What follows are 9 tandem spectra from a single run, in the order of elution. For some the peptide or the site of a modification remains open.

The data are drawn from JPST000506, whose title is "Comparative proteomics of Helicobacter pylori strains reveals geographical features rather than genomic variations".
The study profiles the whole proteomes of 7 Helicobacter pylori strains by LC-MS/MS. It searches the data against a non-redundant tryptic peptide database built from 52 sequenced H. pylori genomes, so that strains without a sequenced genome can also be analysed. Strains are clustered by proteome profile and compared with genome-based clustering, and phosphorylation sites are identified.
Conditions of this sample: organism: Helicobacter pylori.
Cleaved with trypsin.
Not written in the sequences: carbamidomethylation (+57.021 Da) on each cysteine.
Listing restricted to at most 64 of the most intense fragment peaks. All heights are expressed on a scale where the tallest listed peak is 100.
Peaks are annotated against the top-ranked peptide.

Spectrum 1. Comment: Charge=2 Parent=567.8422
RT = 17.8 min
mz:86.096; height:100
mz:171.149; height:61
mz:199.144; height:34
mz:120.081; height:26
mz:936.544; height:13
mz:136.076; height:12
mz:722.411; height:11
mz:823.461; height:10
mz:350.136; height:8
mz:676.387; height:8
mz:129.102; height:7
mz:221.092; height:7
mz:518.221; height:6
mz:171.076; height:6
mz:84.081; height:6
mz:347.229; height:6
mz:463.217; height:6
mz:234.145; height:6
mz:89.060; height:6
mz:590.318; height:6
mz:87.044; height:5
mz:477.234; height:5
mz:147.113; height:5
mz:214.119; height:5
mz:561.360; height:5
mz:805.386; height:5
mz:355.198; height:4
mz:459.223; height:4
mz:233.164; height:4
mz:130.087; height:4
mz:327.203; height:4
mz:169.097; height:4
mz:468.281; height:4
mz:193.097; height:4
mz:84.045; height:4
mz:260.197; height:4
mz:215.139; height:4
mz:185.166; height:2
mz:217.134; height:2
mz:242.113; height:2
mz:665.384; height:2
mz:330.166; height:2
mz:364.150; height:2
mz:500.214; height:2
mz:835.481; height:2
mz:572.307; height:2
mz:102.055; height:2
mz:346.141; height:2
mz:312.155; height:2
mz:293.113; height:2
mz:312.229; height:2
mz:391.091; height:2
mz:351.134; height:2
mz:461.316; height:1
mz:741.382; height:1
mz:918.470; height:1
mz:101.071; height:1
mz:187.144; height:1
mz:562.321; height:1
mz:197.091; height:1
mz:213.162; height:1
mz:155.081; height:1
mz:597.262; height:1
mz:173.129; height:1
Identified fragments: immonium K-NH3 at 84.081; immonium L/I at 86.096; immonium F at 120.081; y1-H2O at 129.102; y1-NH3 at 130.087; y1 at 147.113; a2 at 171.149; int. VL-CO at 185.166; int. TL-CO at 187.144; b2 at 199.144; int. VL at 213.162; int. TL at 215.139; y2 at 234.145; int. DTL-H2O at 312.155; b3 at 312.229; int. DTL at 330.166; int. FDT-H2O at 346.141; y3 at 347.229; int. FDT at 364.150; int. LFDT at 477.234; y5 at 561.360; y6 at 676.387; y7 at 823.461; y8 at 936.544
Potential peptides:
* VVLFDTLISK, probability 0.50
* VVLFDTLLSK, probability 0.50
The I/L forms fit the peaks equally well.

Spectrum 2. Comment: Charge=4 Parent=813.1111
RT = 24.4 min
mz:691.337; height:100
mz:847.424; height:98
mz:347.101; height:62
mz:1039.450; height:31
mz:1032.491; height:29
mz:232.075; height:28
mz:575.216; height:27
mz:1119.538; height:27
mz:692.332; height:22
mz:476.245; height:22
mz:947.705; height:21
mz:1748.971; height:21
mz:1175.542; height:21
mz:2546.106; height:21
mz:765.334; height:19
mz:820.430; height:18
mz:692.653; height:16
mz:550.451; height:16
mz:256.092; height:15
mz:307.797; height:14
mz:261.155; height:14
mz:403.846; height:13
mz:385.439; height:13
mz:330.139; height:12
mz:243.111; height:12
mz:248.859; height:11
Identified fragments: b2 at 232.075; y2 at 261.155; int. SQN at 330.139; b3 at 347.101; y4 at 476.245; b5 at 575.216; y6 at 691.337; y8 at 847.424; y11 at 1119.538
Potential peptides:
* ACDLDYSNGCHLLGNLYYSGQGVSQNTNK at M+1, probability 0.90

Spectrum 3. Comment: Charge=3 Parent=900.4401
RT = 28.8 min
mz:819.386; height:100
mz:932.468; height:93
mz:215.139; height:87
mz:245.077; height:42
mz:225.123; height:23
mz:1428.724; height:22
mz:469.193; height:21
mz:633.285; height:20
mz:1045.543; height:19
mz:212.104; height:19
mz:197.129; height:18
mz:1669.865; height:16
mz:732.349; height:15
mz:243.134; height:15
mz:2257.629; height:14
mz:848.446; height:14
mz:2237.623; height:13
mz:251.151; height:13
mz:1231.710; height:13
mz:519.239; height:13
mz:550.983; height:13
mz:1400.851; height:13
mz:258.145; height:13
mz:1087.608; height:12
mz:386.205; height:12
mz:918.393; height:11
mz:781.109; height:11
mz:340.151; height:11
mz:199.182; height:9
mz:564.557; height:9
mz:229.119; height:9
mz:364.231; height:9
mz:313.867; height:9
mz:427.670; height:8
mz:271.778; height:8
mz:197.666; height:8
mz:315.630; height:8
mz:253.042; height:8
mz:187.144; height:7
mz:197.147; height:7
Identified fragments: int. PN at 212.104; a2 at 215.139; b2-H2O at 225.123; int. LD at 229.119; b2 at 243.134; int. DE at 245.077; int. LH at 251.151; y2-H2O at 258.145; b3-H2O at 340.151; int. LHL at 364.231; y3-H2O at 386.205; b4-H2O at 469.193; y4 at 519.239; y5 at 633.285; y6 at 732.349; y7 at 819.386; y8 at 932.468; y9 at 1045.543; y13 at 1428.724
Potential peptides:
* ELDEYEELHLPNATLISVNDQEK, probability 0.90

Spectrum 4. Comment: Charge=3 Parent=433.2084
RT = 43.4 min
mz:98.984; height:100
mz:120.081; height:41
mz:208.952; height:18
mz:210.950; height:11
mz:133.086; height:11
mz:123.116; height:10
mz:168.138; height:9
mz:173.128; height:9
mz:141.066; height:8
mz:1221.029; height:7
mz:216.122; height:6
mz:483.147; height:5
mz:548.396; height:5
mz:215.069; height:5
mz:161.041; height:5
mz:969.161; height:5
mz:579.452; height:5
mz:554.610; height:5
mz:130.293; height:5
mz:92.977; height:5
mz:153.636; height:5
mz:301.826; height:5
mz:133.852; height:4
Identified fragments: none made
Potential peptides:
* CGIVGYIGDSEK, probability 0.60

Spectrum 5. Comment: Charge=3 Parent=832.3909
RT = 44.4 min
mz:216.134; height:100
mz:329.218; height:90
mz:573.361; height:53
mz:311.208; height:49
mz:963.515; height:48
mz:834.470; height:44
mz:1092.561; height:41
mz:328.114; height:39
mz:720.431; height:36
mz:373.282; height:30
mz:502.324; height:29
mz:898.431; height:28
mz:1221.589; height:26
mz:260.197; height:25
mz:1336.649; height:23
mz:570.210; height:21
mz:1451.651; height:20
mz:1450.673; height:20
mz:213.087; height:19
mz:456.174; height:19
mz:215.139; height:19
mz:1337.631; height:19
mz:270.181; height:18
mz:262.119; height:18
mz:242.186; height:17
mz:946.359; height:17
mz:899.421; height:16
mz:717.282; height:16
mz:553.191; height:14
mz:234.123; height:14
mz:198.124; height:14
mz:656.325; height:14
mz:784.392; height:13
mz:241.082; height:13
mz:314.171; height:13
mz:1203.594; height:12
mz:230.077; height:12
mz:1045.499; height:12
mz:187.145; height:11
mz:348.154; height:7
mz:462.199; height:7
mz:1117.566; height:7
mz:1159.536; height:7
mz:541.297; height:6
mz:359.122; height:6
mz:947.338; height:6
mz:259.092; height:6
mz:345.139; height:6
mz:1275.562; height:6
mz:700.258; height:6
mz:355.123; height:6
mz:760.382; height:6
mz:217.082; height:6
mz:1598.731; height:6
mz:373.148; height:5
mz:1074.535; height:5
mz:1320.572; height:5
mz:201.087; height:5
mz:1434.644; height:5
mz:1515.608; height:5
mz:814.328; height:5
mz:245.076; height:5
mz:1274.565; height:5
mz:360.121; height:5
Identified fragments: y3++ at 187.145; b2-H2O at 198.124; int. AE at 201.087; int. PD at 213.087; b2 at 216.134; int. DE-CO at 217.082; int. ND at 230.077; int. NF-CO at 234.123; int. EE-H2O at 241.082; y2-H2O at 242.186; int. DE at 245.076; int. EE at 259.092; y2 at 260.197; int. NF at 262.119; b3-H2O at 311.208; int. AEL at 314.171; int. PDD at 328.114; b3 at 329.218; int. FAE at 348.154; int. DDQ at 359.122; y3 at 373.282; int. PDDQ at 456.174; int. ENFA at 462.199; y4 at 502.324; b5 at 541.297; y5 at 573.361; b6 at 656.325; int. PDDQNF at 717.282; y6 at 720.431; b7 at 784.392; y7 at 834.470; b8 at 898.431; y8 at 963.515; b9 at 1045.499; y9-H2O at 1074.535; y9 at 1092.561; b10 at 1159.536; y10-H2O at 1203.594; y10 at 1221.589; b11 at 1274.565; b11 M+1 at 1275.562; y12 at 1450.673; b13-NH3 at 1515.608
Potential peptides:
* SKIPDDQNFNDEEENFAELLK, probability 0.99

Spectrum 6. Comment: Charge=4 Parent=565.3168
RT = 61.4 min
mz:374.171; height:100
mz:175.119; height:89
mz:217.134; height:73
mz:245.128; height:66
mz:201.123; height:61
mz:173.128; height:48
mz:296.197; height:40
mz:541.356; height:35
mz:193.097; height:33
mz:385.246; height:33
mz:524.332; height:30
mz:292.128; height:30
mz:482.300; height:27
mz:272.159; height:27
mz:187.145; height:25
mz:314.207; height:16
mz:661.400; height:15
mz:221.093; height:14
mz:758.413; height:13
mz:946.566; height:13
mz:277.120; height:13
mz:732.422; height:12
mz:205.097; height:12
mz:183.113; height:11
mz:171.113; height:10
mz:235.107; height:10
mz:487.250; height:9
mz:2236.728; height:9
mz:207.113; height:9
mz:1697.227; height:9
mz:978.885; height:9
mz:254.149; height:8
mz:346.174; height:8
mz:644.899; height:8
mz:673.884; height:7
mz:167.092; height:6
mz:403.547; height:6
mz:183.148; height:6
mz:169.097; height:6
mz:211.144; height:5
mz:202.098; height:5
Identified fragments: int. AP at 169.097; int. AV at 171.113; a2 at 173.128; y1 at 175.119; b2-H2O at 183.113; int. PI-CO at 183.148; int. GY-CO at 193.097; b2 at 201.123; int. FG at 205.097; int. YA-CO at 207.113; int. PI at 211.144; int. PF-CO at 217.134; int. GY at 221.093; int. YA at 235.107; int. PF at 245.128; int. SLA-H2O at 254.149; int. SLA at 272.159; int. FE at 277.120; int. GYA at 292.128; b3-H2O at 296.197; b3 at 314.207; int. PFE at 374.171; b4 at 385.246; b5 at 482.300; y4-NH3 at 524.332; y4 at 541.356; y6-NH3 at 732.422; b7 at 758.413; y8-NH3 at 946.566
Potential peptides:
* ISLAPFEFGYAVTLAHPIRR, probability 0.90

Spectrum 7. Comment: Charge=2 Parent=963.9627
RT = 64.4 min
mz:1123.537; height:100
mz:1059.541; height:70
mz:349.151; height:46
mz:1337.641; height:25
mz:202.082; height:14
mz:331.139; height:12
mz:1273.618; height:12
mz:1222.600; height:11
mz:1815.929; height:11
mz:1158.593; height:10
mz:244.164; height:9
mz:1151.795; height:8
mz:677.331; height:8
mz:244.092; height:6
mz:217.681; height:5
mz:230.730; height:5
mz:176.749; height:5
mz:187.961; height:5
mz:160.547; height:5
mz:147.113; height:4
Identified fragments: b2 at 202.082; int. QD at 244.092; b3-H2O at 331.139; b3 at 349.151; y5 at 677.331; y8-CH4SO at 1059.541; y8 at 1123.537; y9 at 1222.600; y10 at 1337.641
Potential peptides:
* NSFLQDVPYWM[Oxidation]LQNR, probability 0.90

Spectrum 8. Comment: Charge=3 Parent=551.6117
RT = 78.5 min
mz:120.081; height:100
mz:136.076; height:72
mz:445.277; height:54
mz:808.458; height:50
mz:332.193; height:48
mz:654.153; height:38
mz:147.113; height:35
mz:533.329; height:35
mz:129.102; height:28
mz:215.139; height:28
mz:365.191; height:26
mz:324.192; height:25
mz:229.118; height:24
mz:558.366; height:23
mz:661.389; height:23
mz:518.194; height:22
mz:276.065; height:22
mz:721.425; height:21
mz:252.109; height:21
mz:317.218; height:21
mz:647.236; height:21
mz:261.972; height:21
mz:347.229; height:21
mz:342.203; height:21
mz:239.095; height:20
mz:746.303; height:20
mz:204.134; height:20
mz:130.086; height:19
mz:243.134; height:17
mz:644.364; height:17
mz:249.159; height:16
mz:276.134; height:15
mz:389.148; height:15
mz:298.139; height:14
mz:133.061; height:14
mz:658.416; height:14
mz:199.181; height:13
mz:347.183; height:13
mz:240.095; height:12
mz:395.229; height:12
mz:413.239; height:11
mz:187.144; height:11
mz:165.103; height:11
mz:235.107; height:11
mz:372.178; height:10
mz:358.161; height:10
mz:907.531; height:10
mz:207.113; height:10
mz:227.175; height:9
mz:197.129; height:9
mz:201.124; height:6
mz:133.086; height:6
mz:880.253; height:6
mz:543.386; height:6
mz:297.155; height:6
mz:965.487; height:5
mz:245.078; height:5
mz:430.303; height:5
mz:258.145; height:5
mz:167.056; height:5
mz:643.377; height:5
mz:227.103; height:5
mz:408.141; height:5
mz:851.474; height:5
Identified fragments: immonium F at 120.081; y1-H2O at 129.102; y1-NH3 at 130.086; y1 at 147.113; y4-NH3++ at 215.139; b2 at 276.065; y3 at 347.229; int. EEV at 358.161; int. LEE at 372.178; b3 at 389.148; b4 at 518.194; y5 at 533.329; y6-H2O at 643.377; y6-NH3 at 644.364; b5 at 647.236; y6 at 661.389; b6 at 746.303; y7 at 808.458; y8 at 907.531
Potential peptides:
* DCLEEVVFQSVSIK, probability 0.99

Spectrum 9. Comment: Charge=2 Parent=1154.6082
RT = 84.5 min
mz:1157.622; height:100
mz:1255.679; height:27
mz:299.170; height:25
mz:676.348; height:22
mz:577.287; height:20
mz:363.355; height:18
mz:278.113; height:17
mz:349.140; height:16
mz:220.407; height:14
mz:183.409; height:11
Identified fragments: b3 at 299.170; y5 at 577.287; y6 at 676.348; y12 at 1255.679
Potential peptides:
* IANYEFTTLVPNLGVVSVDEK, probability 0.60